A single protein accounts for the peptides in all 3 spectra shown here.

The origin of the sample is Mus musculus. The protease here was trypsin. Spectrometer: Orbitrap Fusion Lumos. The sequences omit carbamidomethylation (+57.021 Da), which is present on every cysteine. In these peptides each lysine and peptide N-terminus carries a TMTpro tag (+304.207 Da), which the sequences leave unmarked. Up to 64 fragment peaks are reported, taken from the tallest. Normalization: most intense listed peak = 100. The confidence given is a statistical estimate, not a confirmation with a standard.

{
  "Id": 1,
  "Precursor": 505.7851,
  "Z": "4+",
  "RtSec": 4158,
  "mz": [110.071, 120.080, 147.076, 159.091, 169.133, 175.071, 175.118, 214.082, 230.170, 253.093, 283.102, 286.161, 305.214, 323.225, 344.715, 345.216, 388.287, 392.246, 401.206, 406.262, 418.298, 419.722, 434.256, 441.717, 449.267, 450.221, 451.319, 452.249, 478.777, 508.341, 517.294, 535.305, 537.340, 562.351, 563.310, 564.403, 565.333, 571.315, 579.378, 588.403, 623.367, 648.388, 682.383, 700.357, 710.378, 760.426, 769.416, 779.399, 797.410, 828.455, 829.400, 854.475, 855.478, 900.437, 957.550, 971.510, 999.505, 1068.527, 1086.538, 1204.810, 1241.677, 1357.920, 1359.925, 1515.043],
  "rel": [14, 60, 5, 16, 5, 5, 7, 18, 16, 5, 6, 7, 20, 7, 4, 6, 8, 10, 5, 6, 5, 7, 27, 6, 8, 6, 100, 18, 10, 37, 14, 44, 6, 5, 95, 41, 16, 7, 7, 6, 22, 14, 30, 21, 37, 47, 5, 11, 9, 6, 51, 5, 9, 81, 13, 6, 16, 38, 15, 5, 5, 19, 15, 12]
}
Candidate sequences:
1. EHEEAVSVDGVLK [99%]
Ion assignments:
m/z 110.071: imm(H)
m/z 286.161: b2 2+
m/z 305.214: intact tag
m/z 406.262: a1
m/z 434.256: b1
m/z 441.717: b5-H2O 2+
m/z 451.319: y1
m/z 564.403: y2
m/z 571.315: b2
m/z 700.357: b3
m/z 829.400: b4
m/z 900.437: b5
m/z 971.510: a6
m/z 999.505: b6
m/z 1068.527: b7-H2O
m/z 1086.538: b7

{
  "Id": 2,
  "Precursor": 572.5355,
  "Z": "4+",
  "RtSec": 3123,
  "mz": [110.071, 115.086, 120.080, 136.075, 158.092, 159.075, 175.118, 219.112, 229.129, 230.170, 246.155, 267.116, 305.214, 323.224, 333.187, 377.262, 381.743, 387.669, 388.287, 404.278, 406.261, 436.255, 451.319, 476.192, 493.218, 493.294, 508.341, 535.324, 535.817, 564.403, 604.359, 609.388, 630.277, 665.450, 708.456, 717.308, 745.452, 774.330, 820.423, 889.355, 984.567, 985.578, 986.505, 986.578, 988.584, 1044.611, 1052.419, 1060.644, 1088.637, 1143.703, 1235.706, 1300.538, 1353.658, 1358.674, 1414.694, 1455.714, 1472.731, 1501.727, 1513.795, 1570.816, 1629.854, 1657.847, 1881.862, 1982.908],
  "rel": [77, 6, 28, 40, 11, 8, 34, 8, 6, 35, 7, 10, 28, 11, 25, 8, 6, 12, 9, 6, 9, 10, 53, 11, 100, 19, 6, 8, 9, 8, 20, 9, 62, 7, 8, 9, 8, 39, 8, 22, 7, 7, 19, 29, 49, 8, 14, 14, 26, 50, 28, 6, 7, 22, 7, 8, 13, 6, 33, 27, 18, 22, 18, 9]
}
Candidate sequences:
1. TSLRPQTFYDGSHCSAR [99%]
Ion assignments:
m/z 110.071: imm(H)
m/z 120.080: imm(F)
m/z 136.075: imm(Y)
m/z 158.092: y1-NH3
m/z 159.075: internal-SA
m/z 175.118: y1
m/z 229.129: y2-NH3
m/z 246.155: y2
m/z 305.214: intact tag
m/z 333.187: y3
m/z 381.743: b4 2+
m/z 387.669: y7 2+
m/z 406.261: b1
m/z 476.192: y4-NH3
m/z 493.218: y4
m/z 493.294: b2
m/z 535.817: b7-H2O 2+
m/z 630.277: y5
m/z 717.308: y6
m/z 745.452: b4-NH3
m/z 774.330: y7
m/z 820.423: b12-H2O 2+
m/z 889.355: y8
m/z 1052.419: y9
m/z 1060.644: a7
m/z 1088.637: b7
m/z 1235.706: b8
m/z 1300.538: y11
m/z 1513.795: b10
m/z 1570.816: b11
m/z 1629.854: a12
m/z 1657.847: b12
m/z 1881.862: y16

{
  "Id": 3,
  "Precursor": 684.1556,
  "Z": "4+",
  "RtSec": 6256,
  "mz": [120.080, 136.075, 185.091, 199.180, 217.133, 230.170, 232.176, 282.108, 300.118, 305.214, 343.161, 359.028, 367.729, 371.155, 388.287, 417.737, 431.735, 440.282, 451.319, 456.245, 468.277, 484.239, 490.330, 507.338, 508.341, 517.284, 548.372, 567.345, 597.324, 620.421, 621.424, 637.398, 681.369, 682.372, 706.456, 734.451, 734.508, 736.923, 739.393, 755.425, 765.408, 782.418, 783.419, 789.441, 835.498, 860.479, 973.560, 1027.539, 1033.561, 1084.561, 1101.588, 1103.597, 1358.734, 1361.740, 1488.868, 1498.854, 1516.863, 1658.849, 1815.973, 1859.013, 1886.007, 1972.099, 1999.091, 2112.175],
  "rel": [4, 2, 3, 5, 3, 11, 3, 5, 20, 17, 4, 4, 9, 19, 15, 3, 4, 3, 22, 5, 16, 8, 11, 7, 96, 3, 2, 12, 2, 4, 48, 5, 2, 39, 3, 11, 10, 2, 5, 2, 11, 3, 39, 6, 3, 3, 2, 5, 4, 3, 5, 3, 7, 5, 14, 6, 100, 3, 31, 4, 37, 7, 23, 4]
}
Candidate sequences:
1. YVDTPFGKPSDALILGK [99%]
Ion assignments:
m/z 120.080: imm(F)
m/z 136.075: imm(Y)
m/z 185.091: internal-PS
m/z 282.108: internal-PSD-H2O
m/z 300.118: internal-PSD
m/z 305.214: intact tag
m/z 371.155: internal-PSDA
m/z 440.282: a1
m/z 451.319: y1
m/z 468.277: b1
m/z 484.239: internal-PSDAL
m/z 490.330: y2-H2O
m/z 508.341: y2
m/z 567.345: b2
m/z 597.324: internal-PSDALI
m/z 621.424: y3
m/z 637.398: internal-FGK
m/z 682.372: b3
m/z 734.451: internal-PFGK
m/z 734.508: y4
m/z 755.425: a4
m/z 765.408: b4-H2O
m/z 783.419: b4
m/z 1027.539: b6
m/z 1084.561: b7
m/z 1488.868: a8
m/z 1498.854: b8-H2O
m/z 1516.863: b8
m/z 1815.973: b11

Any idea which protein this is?
S-methyl-5'-thioadenosine phosphorylase (Mtap, Q9CQ65).

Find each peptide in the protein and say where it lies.
YVDTPFGKPSDALILGK (33-49), TSLRPQTFYDGSHCSAR (117-133), EHEEAVSVDGVLK (226-238).

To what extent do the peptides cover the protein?
A total of 47 of 283 residues (17%).